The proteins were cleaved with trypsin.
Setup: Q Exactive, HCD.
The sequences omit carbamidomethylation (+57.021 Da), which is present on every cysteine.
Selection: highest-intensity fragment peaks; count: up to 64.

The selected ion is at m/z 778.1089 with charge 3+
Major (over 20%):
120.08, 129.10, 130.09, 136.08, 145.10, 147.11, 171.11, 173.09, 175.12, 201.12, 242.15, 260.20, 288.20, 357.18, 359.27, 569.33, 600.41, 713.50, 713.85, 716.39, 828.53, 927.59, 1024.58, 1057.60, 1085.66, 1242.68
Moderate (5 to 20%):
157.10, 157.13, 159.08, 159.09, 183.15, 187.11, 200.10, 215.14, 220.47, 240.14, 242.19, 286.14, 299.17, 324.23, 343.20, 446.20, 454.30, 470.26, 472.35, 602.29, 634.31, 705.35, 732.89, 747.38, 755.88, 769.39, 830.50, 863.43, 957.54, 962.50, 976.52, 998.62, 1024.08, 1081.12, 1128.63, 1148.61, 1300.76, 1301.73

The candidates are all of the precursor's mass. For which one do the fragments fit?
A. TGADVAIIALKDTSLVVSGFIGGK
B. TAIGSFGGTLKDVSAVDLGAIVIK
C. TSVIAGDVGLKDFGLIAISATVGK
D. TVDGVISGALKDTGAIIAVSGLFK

Best fit: B

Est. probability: 0.99
Fragment ions:
173.09: b2
145.10: a2
129.10: y1-H2O
120.08: immonium F
828.53: y8
147.11: y1
260.20: y2
1085.66: y11
359.27: y3
130.09: y1-NH3
600.41: y6
713.50: y7
242.15: internal AIG
171.11: internal IG
1024.58: y21 2+ M+1
927.59: y9
357.18: internal DLGA
1148.61: b12
472.35: y4
998.62: y10
343.20: b4
159.08: internal GT
286.14: internal AVD
187.11: internal VS
1024.08: y21 2+
242.19: y2-H2O
215.14: internal TL